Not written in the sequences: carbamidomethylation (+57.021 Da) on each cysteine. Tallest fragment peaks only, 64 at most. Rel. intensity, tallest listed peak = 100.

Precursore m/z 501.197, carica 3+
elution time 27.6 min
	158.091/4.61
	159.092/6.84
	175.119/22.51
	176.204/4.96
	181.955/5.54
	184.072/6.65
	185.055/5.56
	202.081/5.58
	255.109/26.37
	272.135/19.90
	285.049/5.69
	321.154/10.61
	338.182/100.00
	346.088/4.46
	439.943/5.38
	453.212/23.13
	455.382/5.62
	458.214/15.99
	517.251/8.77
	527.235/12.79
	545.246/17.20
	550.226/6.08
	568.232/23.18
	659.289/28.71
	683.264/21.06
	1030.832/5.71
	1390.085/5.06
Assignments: y1 +R at 175.119, y2 +Y at 338.182, y3 +D at 453.212, y4 +D at 568.232, y5 +D at 683.264, b2 +DR at 272.135, b3 +W at 458.214, b4 +S at 545.246, b5 +N at 659.289, y1-NH3 at 158.091, y2-NH3 at 321.154, y4-H2O at 550.226, b2-NH3 at 255.109, b4-H2O at 527.235, a4 at 517.251, SN-H2O internal at 184.072, SN internal at 202.081, DDD internal at 346.088, immonium W at 159.092
Putative peptide: DRWSNCDDDYR
Est. probability: 0.99
Chemical formula: C60H84N20O24S; Protein: AB hydrolase-1 domain-containing protein (Rmet_2691, Q1LJW2); Taxon: Cupriavidus metallidurans

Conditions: Sampled organism(s): Cupriavidus metallidurans CH34. Conditions of this sample: medium: Tris-buffered mineral salt medium with sodium gluconate. Digestion enzyme: trypsin. MS/MS on Orbitrap Exploris 480, fragmentation by HCD.